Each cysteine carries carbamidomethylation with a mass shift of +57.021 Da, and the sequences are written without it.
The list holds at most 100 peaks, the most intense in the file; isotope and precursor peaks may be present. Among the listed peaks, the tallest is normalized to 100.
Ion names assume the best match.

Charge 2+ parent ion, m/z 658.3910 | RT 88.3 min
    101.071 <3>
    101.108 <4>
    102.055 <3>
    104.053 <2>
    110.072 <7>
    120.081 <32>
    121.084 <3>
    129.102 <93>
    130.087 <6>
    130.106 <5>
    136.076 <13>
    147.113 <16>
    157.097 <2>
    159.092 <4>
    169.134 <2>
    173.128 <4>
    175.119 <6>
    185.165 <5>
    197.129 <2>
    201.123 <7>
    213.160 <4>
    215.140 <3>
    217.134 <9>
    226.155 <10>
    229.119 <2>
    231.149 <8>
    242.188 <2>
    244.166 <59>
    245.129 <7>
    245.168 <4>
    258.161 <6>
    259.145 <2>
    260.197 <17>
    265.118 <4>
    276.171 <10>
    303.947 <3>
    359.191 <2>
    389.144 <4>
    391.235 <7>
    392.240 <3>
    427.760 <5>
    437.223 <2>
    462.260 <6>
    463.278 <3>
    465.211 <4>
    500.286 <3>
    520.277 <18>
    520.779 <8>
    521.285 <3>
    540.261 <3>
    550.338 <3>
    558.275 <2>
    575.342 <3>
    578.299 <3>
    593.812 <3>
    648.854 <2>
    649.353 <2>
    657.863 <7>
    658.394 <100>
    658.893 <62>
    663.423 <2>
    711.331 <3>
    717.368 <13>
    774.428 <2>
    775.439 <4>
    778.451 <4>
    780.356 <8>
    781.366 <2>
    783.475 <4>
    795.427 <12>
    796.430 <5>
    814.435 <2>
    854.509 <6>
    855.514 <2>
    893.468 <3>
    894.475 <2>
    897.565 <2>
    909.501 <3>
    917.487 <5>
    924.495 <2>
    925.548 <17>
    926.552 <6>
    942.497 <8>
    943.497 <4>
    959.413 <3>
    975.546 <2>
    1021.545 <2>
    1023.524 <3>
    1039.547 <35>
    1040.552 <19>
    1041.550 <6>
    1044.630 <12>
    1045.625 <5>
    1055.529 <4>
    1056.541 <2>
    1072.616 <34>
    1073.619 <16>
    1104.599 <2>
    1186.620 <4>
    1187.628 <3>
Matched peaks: [(658.394, "precursor^2+"), (129.102, "y1-H2O"), (658.893, "precursor^2+ 13C"), (244.166, "y2"), (1072.616, "b10"), (120.081, "imm(F)"), (925.548, "b9"), (147.113, "y1"), (1073.619, "b10 13C"), (226.155, "y2-H2O"), (391.235, "y3"), (130.087, "y1-NH3"), (926.552, "b9 13C"), (854.509, "b8"), (427.760, "b8^2+"), (130.106, "y1-H2O 13C"), (783.475, "b7"), (245.168, "y2 13C"), (101.108, "imm(K)"), (500.286, "b4"), (463.278, "b9^2+"), (102.055, "imm(E)"), (392.240, "y3 13C"), (121.084, "imm(F) 13C"), (855.514, "b8 13C")]
Interpretation: TRIEGLLAAFPK
Confidence: 0.99
Other candidates: none close
PTMs: none
Theoretical neutral mass: 1314.7660 Da
Error: +1.1 ppm
Backbone bonds with an ion: 6 of 11
Source protein: Coatomer subunit delta (Arcn1, Q5XJY5)
Taxon: Mus musculus
Neutral mass: 1314.767 Da
Looks chimeric with: KFPFGYISDLK (2+), giving y2 260.197, b2 276.171, y4 462.260, y5 575.342, y7 795.427, y8 942.497, y9 1039.547, y10 1186.620

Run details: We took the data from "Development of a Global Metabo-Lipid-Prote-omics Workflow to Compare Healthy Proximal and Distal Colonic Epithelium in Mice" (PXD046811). The sample is from Mus musculus. Recorded for this sample: genotype: wild type; health: healthy. Protease for the digest: trypsin. Recorded with HCD fragmentation (instrument: Q Exactive HF-X).